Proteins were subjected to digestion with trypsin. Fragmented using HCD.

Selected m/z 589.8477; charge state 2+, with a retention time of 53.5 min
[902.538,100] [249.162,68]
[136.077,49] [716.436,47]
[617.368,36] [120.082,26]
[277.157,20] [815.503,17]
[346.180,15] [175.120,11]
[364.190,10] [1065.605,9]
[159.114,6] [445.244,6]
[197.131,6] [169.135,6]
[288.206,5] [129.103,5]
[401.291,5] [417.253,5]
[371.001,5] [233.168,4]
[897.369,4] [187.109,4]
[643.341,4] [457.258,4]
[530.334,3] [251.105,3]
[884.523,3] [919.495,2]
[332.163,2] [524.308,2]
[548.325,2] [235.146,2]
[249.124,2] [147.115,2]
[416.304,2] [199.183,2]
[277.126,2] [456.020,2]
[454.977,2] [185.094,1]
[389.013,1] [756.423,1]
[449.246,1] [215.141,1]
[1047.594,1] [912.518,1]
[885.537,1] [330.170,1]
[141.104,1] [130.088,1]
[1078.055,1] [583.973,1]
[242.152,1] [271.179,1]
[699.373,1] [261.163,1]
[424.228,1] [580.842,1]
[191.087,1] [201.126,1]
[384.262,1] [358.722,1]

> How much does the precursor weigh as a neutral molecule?
Mass (neutral) 1177.681 Da, computed as (m/z − 1.00728) × 2.

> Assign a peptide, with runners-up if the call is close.
LYSVVSQ[+0.9840]LIR (prob. 99%)

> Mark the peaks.
902.538: y(8) | 249.162: a(2) | 136.077: imm. Y | 716.436: y(6) | 617.368: y(5) | 277.157: b(2) | 815.503: y(7) | 346.180: b(3)-H2O | 175.120: y(1) | 364.190: b(3) | 1065.605: y(9) | 159.114: int. SV-CO | 445.244: b(4)-H2O | 288.206: y(2) | 401.291: y(3) | 187.109: int. SV | 530.334: y(4) | 251.105: int. YS | 884.523: y(8)-H2O | 449.246: int. YSVV | 1047.594: y(9)-H2O | 330.170: int. SQ[+0.9840]L | 271.179: y(2)-NH3 | 580.842: precursor-H2O 2+ | 384.262: y(3)-NH3 | 358.722: y(6) 2+

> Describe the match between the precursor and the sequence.
Calculated m/z: 589.8426; error: +8.6 ppm.

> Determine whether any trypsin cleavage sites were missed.
There are none.

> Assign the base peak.
The peak at m/z 902.538 comes from y(8), that is, the last 8 residues (SVVSQLIR), charge 1+.

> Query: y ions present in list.
y1, y2, y3, y4, y5, y6, y7, y8 and y9.